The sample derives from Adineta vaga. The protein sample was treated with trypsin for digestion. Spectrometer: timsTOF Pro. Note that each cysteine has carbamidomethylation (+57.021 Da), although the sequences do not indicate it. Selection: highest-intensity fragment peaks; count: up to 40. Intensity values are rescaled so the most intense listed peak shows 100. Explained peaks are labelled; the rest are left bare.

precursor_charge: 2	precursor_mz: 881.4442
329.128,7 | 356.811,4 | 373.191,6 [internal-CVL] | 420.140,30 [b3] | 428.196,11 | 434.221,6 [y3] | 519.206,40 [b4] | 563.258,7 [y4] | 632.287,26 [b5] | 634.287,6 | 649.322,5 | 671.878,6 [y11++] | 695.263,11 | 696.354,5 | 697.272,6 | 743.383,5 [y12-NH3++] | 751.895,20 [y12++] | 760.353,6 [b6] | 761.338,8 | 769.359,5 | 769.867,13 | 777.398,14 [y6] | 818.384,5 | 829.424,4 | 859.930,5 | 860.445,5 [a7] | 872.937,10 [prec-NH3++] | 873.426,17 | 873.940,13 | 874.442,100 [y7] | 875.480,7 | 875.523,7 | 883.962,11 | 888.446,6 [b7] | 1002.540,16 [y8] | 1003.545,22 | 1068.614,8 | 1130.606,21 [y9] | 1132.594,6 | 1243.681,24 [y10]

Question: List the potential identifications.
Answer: CVCVLQKPTIEQMR (confidence 99%)

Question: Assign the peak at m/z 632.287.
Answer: The ion b5 gives the peak at m/z 632.287; it corresponds to the first 5 residues (CVCVL), charge 1+.